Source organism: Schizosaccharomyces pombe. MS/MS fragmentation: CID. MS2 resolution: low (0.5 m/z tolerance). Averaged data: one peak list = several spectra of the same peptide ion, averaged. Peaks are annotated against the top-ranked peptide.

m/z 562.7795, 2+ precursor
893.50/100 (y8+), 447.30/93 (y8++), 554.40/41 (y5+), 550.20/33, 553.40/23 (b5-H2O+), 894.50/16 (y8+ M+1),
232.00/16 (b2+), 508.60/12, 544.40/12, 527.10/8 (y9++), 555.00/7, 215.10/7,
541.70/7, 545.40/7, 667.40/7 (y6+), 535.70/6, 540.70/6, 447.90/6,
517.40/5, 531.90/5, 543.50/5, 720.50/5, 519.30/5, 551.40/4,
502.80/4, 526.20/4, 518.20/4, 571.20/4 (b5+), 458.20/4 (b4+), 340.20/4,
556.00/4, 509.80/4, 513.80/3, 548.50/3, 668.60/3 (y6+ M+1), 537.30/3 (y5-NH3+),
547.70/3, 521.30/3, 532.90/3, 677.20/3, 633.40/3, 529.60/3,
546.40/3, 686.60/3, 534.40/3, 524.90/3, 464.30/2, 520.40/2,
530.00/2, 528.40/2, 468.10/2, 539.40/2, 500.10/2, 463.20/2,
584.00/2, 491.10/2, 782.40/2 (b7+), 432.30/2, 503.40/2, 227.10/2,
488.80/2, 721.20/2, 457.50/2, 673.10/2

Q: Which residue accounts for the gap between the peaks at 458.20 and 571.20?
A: The interval measures 113.00 and matches leucine or isoleucine (L/I), residue mass 113.08.

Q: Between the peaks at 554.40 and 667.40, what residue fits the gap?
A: The gap comes to 113.00. The residue that fits is leucine or isoleucine (L/I), residue mass 113.08.

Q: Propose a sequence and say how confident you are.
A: AC(cam)PEIPNPAR (99%)

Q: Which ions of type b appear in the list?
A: b2, b4, b5 and b7.

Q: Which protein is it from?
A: Putative glutamate--cysteine ligase regulatory subunit (SPCC737.06c, O94246), residues 248 to 257.